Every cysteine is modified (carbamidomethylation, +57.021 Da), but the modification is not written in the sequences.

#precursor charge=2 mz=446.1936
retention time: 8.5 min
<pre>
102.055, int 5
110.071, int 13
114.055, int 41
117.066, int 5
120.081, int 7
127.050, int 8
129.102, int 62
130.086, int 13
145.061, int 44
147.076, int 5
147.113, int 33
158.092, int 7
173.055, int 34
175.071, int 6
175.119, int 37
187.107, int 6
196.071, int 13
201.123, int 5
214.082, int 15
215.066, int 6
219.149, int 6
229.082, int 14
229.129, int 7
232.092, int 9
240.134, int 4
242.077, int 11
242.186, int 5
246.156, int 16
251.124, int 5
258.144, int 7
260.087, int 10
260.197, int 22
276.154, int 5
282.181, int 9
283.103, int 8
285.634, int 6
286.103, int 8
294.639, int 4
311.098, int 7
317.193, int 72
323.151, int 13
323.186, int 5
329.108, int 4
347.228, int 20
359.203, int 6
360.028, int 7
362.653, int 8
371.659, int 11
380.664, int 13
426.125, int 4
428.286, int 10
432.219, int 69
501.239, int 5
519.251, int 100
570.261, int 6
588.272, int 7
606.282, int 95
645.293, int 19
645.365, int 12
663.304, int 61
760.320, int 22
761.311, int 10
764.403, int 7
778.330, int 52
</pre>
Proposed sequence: (+42.01)-ADGSSDAAR
Est. probability: 0.99
PTMs: acetylation on the N-terminus | Molecular formula: C33H54N12O17 | Theoretical neutral mass: 890.3730 Da | Mass error: -0.4 ppm | Protein match: Troponin I, cardiac muscle (TNNI3, P19429) | Protein positions: 2-10 | Species: Homo sapiens | Residues the ladder does not order: none
Fragment assignments: b1 114.06, int(GS-CO) 117.07, int(GS-H2O) 127.05, int(GS) 145.06, int(SS-CO) 147.08, y1-NH3 158.09, int(DG) 173.06, int(SS) 175.07, y1 175.12, int(GSS-H2O) 214.08, b2 229.08, y2-NH3 229.13, int(GSS) 232.09, int(DGS-H2O) 242.08, y2 246.16, y5-H2O 2+ 251.12, int(DGS) 260.09, b3 286.10, y6-H2O 2+ 294.64, y3 317.19, y7-H2O 2+ 323.15, y8-H2O 2+ 380.66, y4 432.22, y5-H2O 501.24, y5 519.25, y6-H2O 588.27, y6 606.28, y7-H2O 645.29, y7 663.30, y8-H2O 760.32, y8-NH3 761.31, y8 778.33

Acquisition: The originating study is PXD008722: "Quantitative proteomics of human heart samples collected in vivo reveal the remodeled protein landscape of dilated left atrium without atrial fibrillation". Sample: Homo sapiens. Experimental condition: material: right atrium biopsy; clinical group: mitral valve regurgitation; fraction: 3. Enzyme used for proteolysis: trypsin. Mass spectrometer: Q Exactive. Fragmentation method: HCD.